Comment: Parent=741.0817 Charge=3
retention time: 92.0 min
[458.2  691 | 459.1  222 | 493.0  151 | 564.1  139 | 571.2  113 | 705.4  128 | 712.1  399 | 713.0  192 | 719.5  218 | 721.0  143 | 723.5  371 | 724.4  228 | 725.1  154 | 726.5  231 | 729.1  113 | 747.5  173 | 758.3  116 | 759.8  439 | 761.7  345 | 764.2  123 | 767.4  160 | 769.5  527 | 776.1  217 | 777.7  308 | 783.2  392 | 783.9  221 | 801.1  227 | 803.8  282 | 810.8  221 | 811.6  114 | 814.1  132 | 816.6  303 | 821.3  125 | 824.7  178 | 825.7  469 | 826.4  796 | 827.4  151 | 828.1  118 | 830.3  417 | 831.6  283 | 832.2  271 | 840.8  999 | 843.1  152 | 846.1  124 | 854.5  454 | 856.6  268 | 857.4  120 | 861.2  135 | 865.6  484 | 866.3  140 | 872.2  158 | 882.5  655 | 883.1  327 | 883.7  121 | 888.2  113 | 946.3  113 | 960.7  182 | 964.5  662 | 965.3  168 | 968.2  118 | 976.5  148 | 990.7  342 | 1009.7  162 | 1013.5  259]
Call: (cam)-VLLASPDLQEAVEEVLPTLK (0.35) or another sequence or form (0.65)
Neutral mass: 2220.223 Da
Annotated peaks:
458.2,y4
571.2,y5 +L
840.8,y15(2+)
712.1,b13(2+)
826.4,b15(2+) +EV
882.5,b16(2+) +L
976.5,y18(2+) or b9-H2O
459.1,y4+i

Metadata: Experimental condition: material: liver. Digested with trypsin. Fragmentation type: CID. MS2 resolution: low (0.5 m/z tolerance).